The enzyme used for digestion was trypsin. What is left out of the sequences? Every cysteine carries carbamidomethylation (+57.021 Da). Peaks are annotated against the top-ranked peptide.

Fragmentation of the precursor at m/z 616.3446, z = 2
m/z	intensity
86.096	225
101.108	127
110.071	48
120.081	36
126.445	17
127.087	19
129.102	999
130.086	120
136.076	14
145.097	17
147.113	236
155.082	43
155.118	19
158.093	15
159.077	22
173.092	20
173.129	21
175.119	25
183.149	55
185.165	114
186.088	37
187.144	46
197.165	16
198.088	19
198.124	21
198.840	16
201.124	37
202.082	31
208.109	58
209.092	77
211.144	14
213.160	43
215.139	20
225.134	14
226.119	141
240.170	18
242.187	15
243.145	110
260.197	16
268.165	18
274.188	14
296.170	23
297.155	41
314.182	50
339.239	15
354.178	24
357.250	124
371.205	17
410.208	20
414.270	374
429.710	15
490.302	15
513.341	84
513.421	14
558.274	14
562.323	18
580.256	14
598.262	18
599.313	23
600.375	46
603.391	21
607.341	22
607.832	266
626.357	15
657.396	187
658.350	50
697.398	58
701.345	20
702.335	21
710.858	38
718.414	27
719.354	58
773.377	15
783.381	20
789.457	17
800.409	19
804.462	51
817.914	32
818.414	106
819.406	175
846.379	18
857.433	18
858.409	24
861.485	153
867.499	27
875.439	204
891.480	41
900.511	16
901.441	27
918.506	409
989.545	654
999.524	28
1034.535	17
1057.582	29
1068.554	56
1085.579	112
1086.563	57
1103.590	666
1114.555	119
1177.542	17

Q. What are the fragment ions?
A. 147.113 = y1, 260.197 = y2, 357.250 = y3, 414.270 = y4, 513.341 = y5, 600.375 = y6, 657.396 = y7, 804.462 = y8, 861.485 = y9, 918.506 = y10, 989.545 = y11, 1103.590 = y12, 243.145 = b2, 314.182 = b3, 371.205 = b4, 719.354 = b8, 818.414 = b9, 875.439 = b10, 1085.579 = b12, 129.102 = y1-H2O, 130.086 = y1-NH3, 242.187 = y2-H2O, 339.239 = y3-H2O, 1086.563 = y12-NH3, 225.134 = b2-H2O, 226.119 = b2-NH3, 296.170 = b3-H2O, 297.155 = b3-NH3, 354.178 = b4-NH3, 558.274 = b6-NH3, 701.345 = b8-H2O, 800.409 = b9-H2O, 857.433 = b10-H2O, 858.409 = b10-NH3, 429.710 = b10-NH3^2, 1068.554 = b12-NH3, 101.108 = a1, 1057.582 = a12, 607.341 = prec-H2O^2, 607.832 = prec-NH3^2, 127.087 = int(GP-CO), 155.082 = int(GP), 158.093 = int(NA-CO), 183.149 = int(PI-CO), 186.088 = int(NA), 211.144 = int(PI), 268.165 = int(GPI), 86.096 = imm(L/I), 120.081 = imm(F)

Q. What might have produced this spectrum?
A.
- KNAGGFGSVGPIK 99%